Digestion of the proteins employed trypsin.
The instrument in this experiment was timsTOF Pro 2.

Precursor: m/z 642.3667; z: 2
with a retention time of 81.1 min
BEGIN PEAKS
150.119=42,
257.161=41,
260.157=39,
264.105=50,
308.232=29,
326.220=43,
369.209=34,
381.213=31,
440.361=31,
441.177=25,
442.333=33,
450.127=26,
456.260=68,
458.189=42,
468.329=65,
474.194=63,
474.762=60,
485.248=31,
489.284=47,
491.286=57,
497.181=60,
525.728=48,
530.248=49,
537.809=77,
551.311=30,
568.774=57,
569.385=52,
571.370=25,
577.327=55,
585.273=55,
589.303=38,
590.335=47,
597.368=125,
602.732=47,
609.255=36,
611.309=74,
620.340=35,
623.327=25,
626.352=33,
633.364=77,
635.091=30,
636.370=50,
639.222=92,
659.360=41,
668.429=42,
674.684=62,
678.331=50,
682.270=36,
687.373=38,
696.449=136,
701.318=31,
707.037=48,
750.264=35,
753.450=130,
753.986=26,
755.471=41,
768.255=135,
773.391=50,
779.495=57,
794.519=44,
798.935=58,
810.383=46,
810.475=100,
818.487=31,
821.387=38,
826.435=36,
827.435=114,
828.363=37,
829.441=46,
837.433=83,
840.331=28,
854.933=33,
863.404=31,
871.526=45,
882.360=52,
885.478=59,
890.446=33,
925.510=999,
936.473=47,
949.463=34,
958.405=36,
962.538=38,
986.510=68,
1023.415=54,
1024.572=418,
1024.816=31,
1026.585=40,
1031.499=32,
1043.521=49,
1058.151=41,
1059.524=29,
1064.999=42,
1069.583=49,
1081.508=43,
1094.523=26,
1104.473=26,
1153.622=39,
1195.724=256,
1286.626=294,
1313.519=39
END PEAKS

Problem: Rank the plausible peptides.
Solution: VRLVEVGGDVQL [high]

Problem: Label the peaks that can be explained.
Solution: 260.157 y2, 468.329 b4, 597.368 b5, 633.364 precursor-H2O^2+, 687.373 y7, 696.449 b6, 753.450 b7, 810.475 b8, 925.510 b9, 1024.572 b10

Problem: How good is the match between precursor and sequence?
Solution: Calculated m/z: 642.3695; error: -4.4 ppm.

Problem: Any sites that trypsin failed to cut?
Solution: The chain stayed uncut after R2, which makes 1.

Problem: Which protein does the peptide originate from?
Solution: Galectin-7 (LGALS7, P47929), residues 119 to 130.

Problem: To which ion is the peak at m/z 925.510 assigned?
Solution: Peak at m/z 925.510, assigned b9: the first 9 residues (VRLVEVGGD), charge 1+.